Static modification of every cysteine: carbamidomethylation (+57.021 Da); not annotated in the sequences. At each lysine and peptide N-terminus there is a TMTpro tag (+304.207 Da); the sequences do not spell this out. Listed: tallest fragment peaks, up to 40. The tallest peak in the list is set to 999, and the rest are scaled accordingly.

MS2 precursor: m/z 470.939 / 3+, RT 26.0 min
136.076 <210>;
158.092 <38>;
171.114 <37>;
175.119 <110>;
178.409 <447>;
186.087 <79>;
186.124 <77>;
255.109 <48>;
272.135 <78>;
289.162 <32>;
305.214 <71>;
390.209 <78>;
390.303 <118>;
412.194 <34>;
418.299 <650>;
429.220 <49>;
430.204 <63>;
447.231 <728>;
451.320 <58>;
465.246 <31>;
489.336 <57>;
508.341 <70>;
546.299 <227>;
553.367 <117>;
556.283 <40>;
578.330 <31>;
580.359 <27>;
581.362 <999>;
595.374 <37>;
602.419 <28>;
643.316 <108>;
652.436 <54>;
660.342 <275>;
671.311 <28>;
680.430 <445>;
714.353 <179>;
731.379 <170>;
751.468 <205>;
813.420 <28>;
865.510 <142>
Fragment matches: 175.119 is y1 +R, 289.162 is y2 +N, 390.209 is y3 +T, 447.231 is y4 +G, 546.299 is y5 +V, 660.342 is y6 +N, 731.379 is y7 +A, 418.299 is b1 +L, 581.362 is b2 +Y, 680.430 is b3 +V, 751.468 is b4 +A, 865.510 is b5 +N, 158.092 is y1-NH3, 272.135 is y2-NH3, 429.220 is y4-H2O, 430.204 is y4-NH3, 643.316 is y6-NH3, 714.353 is y7-NH3, 813.420 is y8-NH3, 390.303 is a1, 553.367 is a2, 652.436 is a3, 171.114 is internal-VA, 186.087 is internal-AN, 136.076 is imm. Y, 305.214 is whole tag
Best hit: LYVANVGTNR
Certainty: 99%
Alternative assignments: none
Chemical formula: C56[13C]7H104N16[15N]2O18
Calculated mass: 1409.7952 Da
Source protein: TGF-beta-activated kinase 1 and MAP3K7-binding protein 1 (TAB1, Q15750)
Protein positions: 178-187
Protein's organism: Homo sapiens
Order not fixed by the main ion series: none

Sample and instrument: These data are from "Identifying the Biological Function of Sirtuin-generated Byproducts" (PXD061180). Organism of origin: Homo sapiens. Sample conditions: strain: HCT116; material: cell lysate; extract: soluble fraction after 48-58 °C heat gradient; multiplexed treatments: water control, O-acetyl-ADP-ribose, ADP-ribose, nicotinamide, NAD, AMP (1 mM each). The proteins underwent trypsin digestion. For these measurements the instrument was Orbitrap Fusion Lumos and fragmentation was done by HCD.